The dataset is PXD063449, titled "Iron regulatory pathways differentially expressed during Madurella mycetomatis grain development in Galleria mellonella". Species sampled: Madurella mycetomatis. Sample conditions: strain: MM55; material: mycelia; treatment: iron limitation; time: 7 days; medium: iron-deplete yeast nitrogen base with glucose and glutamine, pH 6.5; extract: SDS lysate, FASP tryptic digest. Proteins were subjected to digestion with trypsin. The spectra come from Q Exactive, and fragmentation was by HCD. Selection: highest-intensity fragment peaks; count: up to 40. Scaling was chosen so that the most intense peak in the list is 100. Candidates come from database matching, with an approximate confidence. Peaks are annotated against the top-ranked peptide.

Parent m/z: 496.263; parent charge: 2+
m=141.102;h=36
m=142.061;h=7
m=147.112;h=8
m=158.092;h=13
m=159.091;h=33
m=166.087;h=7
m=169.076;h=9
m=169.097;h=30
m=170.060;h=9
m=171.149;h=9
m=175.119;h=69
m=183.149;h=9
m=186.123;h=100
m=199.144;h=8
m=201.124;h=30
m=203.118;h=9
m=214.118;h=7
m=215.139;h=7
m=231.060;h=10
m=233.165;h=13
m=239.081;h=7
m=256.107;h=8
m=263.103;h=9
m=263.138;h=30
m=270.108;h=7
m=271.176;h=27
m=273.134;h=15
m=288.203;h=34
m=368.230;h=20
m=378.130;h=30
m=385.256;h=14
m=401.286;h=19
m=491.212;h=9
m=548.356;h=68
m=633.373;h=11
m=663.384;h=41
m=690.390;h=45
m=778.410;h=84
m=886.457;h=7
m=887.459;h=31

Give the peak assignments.
y1 +R: 175.119
y2 +I: 288.203
y3 +L: 401.286
y4 +F: 548.356
y5 +D: 663.384
y6 +D: 778.410
b2 +NV: 214.118
y1-NH3: 158.092
y2-NH3: 271.176
a2: 186.123
int(DD): 231.060
int(DF): 263.103
int(DDF): 378.130
int(DDFL): 491.212

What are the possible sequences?
NVDDFLIR 99%

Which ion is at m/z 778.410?
m/z: 778.410 | Ion: y6 | Description: the last 6 residues (DDFLIR), charge 1+

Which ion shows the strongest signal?
m/z 186.123 is a2: the first 2 residues (NV), charge 1+, minus CO.